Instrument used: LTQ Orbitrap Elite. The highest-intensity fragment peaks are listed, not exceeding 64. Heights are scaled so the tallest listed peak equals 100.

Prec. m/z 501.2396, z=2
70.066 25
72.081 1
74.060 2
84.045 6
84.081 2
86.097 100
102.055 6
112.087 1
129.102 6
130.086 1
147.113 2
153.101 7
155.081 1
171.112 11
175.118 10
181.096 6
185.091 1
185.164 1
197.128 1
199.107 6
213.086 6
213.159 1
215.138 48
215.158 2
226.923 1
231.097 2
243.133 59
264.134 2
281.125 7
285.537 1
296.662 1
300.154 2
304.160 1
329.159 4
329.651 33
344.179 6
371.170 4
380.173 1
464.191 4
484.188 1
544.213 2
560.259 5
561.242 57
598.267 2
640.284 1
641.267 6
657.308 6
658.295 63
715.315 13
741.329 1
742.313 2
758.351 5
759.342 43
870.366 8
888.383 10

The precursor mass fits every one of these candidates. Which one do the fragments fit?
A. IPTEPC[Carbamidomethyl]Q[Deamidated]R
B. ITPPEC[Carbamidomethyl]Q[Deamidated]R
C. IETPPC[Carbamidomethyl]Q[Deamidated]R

C fits best. The counts of b and y ions that match are 6 for A, 5 for B and 12 for C.

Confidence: firm
What each peak is:
y(1)	175.12
y(2)	304.16
y(3)	464.19
y(4)	561.24
y(4) 2+	281.13
y(5)	658.30
y(5) 2+	329.65
y(6)	759.34
y(6) 2+	380.17
y(7)	888.38
b(2)	243.13
b(3)	344.18
y(4)-NH3	544.21
y(5)-NH3	641.27
y(6)-H2O	741.33
y(6)-NH3	742.31
y(6)-H2O 2+	371.17
y(7)-H2O	870.37
a(2)	215.14
internal-TP-CO	171.11
internal-TP-H2O	181.10
internal-TP	199.11
internal-ET-H2O	213.09
internal-ET	231.10
internal-PPC[Carbamidomethyl]Q[Deamidated]	484.19
P immonium	70.07
T immonium	74.06
E-H2O immonium	84.05
L/I immonium	86.10
E immonium	102.06
R-NH3 immonium	112.09